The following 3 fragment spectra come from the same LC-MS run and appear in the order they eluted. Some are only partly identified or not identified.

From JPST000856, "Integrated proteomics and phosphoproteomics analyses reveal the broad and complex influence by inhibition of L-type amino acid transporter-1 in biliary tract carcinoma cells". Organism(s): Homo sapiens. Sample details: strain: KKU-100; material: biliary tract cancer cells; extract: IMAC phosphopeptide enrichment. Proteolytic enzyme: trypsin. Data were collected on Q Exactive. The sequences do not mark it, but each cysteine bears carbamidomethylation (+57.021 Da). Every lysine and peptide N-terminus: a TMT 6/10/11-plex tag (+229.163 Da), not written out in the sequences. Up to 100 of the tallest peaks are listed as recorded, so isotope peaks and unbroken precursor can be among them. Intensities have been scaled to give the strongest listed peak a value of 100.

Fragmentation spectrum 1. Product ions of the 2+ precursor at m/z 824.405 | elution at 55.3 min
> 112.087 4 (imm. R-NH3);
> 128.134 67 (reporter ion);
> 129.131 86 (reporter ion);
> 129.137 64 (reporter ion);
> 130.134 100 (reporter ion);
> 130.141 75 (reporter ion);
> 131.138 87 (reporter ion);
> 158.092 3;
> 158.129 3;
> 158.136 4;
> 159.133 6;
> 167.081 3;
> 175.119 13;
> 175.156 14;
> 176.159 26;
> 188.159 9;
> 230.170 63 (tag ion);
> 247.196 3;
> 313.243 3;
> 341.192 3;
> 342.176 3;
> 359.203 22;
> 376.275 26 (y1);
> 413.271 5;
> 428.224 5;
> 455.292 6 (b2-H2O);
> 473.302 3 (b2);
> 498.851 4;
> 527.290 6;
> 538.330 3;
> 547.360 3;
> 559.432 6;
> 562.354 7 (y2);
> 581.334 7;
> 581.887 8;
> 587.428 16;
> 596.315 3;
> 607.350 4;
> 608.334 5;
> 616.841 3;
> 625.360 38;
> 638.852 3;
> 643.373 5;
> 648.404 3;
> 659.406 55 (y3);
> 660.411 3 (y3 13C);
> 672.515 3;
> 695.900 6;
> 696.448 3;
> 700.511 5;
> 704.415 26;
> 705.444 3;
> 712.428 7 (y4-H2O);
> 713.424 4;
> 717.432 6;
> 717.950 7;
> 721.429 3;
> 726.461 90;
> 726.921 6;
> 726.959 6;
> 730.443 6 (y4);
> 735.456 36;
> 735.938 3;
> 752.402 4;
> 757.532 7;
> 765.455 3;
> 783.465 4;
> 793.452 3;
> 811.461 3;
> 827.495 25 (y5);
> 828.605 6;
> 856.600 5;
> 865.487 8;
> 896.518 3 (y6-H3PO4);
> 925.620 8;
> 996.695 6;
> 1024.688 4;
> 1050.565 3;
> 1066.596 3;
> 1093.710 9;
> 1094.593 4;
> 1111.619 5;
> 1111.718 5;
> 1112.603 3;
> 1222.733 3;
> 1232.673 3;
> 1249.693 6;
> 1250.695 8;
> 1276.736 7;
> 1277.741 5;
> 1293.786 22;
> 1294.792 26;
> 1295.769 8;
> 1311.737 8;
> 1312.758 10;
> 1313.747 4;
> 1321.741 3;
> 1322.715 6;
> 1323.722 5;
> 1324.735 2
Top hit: SRT(ph)S(ph)PAPWK - 40%; else S(ph)RT(ph)SPAPWK - 35%; else S(ph)RTS(ph)PAPWK - 15%

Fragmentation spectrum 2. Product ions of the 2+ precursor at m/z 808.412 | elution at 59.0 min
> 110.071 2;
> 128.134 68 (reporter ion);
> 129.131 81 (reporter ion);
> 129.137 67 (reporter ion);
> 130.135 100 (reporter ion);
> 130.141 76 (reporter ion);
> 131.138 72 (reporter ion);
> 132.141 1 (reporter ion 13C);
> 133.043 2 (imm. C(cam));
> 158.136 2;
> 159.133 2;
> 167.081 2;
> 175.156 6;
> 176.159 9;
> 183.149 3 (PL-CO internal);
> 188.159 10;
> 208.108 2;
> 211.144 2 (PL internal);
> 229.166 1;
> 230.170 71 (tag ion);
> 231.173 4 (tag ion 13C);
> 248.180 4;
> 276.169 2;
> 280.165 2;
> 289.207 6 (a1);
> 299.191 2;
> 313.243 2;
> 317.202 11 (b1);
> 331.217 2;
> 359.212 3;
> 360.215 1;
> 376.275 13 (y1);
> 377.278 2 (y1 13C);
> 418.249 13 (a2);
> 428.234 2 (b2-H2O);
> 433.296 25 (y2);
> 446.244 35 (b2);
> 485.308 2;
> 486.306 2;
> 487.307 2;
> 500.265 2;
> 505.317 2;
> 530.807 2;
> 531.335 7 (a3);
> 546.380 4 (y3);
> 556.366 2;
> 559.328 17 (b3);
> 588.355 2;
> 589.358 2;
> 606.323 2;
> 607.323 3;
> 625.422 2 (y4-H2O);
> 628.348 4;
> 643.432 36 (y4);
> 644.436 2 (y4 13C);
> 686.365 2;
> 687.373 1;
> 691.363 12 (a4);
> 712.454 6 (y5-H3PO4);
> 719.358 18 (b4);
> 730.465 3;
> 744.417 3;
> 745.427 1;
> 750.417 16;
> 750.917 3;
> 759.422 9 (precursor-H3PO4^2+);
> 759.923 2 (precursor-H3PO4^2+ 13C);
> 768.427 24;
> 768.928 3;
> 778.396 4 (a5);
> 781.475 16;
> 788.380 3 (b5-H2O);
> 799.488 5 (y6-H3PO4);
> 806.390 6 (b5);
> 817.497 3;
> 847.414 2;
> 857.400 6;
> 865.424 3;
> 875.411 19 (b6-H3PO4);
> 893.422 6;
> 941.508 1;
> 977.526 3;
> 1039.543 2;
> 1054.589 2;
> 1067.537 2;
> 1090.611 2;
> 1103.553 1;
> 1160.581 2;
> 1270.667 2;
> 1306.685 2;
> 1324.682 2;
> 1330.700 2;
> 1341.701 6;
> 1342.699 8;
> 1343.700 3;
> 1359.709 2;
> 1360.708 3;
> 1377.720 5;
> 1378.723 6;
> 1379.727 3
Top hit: SELCSS(ph)PLGK - 95%; else SELCS(ph)SPLGK - 5%
Cleavages seen: 9 of 9
Order taken from the database: none

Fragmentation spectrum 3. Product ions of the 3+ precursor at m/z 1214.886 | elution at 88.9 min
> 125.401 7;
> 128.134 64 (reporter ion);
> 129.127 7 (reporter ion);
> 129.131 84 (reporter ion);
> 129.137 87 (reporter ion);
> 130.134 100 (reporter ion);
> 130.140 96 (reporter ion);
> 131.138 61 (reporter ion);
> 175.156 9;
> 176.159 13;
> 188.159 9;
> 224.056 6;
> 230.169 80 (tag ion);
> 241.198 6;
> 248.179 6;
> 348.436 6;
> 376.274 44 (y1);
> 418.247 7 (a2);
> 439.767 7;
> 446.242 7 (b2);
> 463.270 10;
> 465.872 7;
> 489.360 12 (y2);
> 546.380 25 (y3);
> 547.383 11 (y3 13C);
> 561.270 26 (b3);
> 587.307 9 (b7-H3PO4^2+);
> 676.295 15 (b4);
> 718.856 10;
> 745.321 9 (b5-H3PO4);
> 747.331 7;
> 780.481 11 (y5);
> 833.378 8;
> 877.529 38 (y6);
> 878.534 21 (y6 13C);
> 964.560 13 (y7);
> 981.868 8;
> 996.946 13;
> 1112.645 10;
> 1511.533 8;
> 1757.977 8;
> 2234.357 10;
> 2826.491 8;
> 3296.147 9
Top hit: SEDDS(ph)AKFDSNEEDSAS(ph)VFSPSFGLK - 30%; else SEDDS(ph)AKFDSNEEDS(ph)ASVFSPSFGLK - 25%; else SEDDS(ph)AKFDS(ph)NEEDSASVFSPSFGLK - 25%; else anything else - 20%